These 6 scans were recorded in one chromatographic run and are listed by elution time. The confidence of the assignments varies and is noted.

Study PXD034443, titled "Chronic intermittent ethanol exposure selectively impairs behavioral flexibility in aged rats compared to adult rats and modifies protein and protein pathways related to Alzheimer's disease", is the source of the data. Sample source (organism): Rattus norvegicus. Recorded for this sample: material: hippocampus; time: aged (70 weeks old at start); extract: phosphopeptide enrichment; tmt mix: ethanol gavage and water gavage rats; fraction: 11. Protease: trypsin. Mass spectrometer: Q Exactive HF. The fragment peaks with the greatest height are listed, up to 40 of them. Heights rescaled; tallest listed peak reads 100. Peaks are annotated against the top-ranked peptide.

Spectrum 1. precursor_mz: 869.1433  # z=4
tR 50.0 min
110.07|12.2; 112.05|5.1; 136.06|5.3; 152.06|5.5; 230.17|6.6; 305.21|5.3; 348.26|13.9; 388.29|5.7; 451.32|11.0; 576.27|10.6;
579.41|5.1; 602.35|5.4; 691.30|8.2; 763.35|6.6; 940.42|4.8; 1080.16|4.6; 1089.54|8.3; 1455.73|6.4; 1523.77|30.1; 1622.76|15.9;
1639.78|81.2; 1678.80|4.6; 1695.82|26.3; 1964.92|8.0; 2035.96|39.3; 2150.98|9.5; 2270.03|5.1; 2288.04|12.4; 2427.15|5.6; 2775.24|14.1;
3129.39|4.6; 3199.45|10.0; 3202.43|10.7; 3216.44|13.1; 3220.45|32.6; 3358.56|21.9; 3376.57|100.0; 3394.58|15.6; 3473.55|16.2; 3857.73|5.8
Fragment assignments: 110.07 -> Imm-H, 305.21 -> intact tag, 576.27 -> y6, 602.35 -> b3-H3PO4, 691.30 -> y7, 763.35 -> y19+++, 1523.77 -> y11, 1678.80 -> y13-NH3, 1695.82 -> y13, 1964.92 -> y16, 2035.96 -> y17, 2150.98 -> y18, 2270.03 -> y19-H2O, 2288.04 -> y19, 3473.55 -> parent
Best match: [+304.2071]-S[+79.9663]LDGVSENHDAGPDGDK[+304.2071]REDDAESGGR [90%]
Calculated mass: 3472.5625 Da | Protein match: Erythrocyte membrane protein band 4.1-like 1 (Epb41l1, D4ACZ4) | Position in protein: 430-456

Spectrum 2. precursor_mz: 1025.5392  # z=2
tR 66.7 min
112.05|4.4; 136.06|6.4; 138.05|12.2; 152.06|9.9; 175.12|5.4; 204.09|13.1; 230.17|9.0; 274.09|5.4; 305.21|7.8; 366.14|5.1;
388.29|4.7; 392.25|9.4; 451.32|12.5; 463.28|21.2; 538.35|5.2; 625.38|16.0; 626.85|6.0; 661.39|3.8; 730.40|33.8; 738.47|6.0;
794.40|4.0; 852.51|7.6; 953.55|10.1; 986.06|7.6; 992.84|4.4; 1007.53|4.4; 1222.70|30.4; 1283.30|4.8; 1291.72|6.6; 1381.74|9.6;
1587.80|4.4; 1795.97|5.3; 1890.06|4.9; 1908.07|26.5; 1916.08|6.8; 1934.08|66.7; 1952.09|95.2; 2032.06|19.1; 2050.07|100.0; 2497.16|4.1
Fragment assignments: 305.21 -> intact tag, 392.25 -> b1, 451.32 -> y1, 463.28 -> b2, 538.35 -> y2, 625.38 -> y3, 661.39 -> b4, 730.40 -> b5-H3PO4, 738.47 -> y4, 794.40 -> y12++, 852.51 -> y5, 953.55 -> y6, 1222.70 -> y9, 1291.72 -> y10-H3PO4, 1587.80 -> y12, 2050.07 -> parent
Best match: [+304.2071]-SAPTS[+79.9663]PTATNISSK[+304.2071] [99%]
Calculated mass: 2049.0640 Da | Protein match: Inactive tyrosine-protein kinase PEAK1 (Peak1, D4A563) | Position in protein: 564-577

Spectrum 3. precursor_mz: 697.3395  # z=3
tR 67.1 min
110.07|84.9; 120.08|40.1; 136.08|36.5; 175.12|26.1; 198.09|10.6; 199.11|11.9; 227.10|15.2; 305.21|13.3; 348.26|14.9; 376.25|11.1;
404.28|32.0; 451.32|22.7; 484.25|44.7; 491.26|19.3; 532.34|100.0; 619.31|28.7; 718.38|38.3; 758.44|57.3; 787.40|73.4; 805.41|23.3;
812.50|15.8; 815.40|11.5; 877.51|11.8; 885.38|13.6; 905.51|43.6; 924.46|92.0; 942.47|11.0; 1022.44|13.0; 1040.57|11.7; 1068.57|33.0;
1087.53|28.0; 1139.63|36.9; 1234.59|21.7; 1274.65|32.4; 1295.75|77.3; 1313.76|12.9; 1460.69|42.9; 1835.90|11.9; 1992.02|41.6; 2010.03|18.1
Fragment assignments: 110.07 -> Imm-H, 120.08 -> Imm-F, 136.08 -> Imm-Y, 175.12 -> y1, 199.11 -> internal PE-CO, 227.10 -> internal PE, 305.21 -> intact tag, 404.28 -> b1, 491.26 -> y5, 532.34 -> b2, 619.31 -> y6, 718.38 -> y7, 758.44 -> b4, 787.40 -> y8-H3PO4, 877.51 -> a5, 885.38 -> y8, 905.51 -> b5, 924.46 -> y9-H3PO4, 1022.44 -> y9, 1040.57 -> a6, 1068.57 -> b6, 1087.53 -> y10-H3PO4, 1234.59 -> y11-H3PO4, 1274.65 -> b8-H3PO4, 1460.69 -> y13-H3PO4
Best match: [+304.2071]-VQPEFYHS[+79.9663]VQGASTR [99%]
Calculated mass: 2088.9955 Da | Protein match: Dystonin (Dst, A0A8I5ZQD4) | Position in protein: 123-137

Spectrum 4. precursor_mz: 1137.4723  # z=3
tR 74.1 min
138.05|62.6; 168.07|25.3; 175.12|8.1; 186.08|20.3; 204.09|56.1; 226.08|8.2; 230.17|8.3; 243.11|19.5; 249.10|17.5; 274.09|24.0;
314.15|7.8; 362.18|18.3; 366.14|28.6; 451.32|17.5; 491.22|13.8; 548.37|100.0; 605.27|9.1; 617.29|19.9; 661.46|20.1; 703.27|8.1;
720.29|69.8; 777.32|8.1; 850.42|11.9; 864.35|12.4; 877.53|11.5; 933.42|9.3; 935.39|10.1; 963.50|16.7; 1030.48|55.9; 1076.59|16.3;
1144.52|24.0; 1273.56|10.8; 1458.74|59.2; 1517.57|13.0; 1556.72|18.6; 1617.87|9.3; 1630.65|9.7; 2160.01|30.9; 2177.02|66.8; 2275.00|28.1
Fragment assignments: 175.12 -> y1, 617.29 -> y5, 777.32 -> y6, 850.42 -> b5, 864.35 -> y7, 935.39 -> y8, 963.50 -> b6, 1076.59 -> b7
Best match: [+304.2071]-ESQSNLIADGDGSEVS[+79.9663]DEEEASC[+57.0215]PSEER [50%] or [+304.2071]-ESQSNLIADGDGS[+79.9663]EVSDEEEASC[+57.0215]PSEER [40%]
Protein match: Cyclin-G-associated kinase (Gak, P97874) | Position in protein: 812-839

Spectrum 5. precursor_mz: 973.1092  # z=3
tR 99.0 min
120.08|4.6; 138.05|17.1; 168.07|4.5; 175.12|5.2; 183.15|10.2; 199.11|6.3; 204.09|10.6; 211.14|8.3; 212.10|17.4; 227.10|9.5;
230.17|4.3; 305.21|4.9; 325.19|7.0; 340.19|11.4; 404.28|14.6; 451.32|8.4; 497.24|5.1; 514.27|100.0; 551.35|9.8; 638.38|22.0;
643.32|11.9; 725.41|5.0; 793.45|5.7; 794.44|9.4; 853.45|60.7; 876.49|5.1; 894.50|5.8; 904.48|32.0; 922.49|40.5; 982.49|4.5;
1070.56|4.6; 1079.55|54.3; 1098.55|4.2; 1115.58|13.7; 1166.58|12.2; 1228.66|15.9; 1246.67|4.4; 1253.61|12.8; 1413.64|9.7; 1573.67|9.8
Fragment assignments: 120.08 -> Imm-F, 175.12 -> y1, 183.15 -> internal PL-CO, 199.11 -> internal PE-CO, 211.14 -> internal PL, 212.10 -> internal PN, 227.10 -> internal PE, 305.21 -> intact tag, 325.19 -> internal PNL, 340.19 -> internal EPL, 404.28 -> b1, 497.24 -> y6-NH3, 514.27 -> y6, 551.35 -> b2, 638.38 -> b3, 643.32 -> y7, 725.41 -> b4, 794.44 -> b5-H3PO4, 853.45 -> y9, 922.49 -> b6-H3PO4, 982.49 -> y10, 1079.55 -> y11, 1166.58 -> y12, 1246.67 -> b9-H3PO4, 1253.61 -> y13, 1413.64 -> y14, 1573.67 -> y15
Best match: [+304.2071]-VFSSS[+79.9663]QPNLC[+57.0215]C[+57.0215]SSPEPLEPGGAGR [95%]
Calculated mass: 2916.3108 Da | Protein match: Multiple C2 and transmembrane domain-containing protein 1 (Mctp1, D4ABL6) | Position in protein: 86-109

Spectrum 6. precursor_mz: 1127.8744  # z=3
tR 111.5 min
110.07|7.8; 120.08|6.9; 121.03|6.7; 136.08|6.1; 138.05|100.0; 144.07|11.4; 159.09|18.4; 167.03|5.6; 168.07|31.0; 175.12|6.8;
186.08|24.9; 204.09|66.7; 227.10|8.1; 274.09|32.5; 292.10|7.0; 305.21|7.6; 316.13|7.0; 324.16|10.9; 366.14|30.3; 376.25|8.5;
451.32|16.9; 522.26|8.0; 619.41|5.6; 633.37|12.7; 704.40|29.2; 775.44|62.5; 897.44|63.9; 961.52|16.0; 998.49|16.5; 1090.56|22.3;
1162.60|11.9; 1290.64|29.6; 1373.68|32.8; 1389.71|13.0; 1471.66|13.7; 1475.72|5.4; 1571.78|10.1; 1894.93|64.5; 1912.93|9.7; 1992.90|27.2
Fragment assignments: 159.09 -> Imm-W, 175.12 -> y1, 227.10 -> internal PE, 305.21 -> intact tag, 316.13 -> internal WE, 324.16 -> internal PPE, 376.25 -> b1, 522.26 -> internal PPEPT, 633.37 -> b3, 704.40 -> b4, 775.44 -> b5, 897.44 -> y9, 961.52 -> b6, 1090.56 -> b7, 1290.64 -> b9, 1373.68 -> y15-H3PO4, 1389.71 -> b10, 1471.66 -> y15, 1571.78 -> y17-H3PO4, 1894.93 -> y20-H3PO4, 1992.90 -> y20
Best match: [+304.2071]-AWAAAWEAEVPPEPTPPAAAS[+79.9663]PPSSPAEGR [90%]
Calculated mass: 3380.6039 Da | Protein match: Dishevelled-binding antagonist of beta-catenin 3 (Dact3, M0R4J7) | Position in protein: 361-390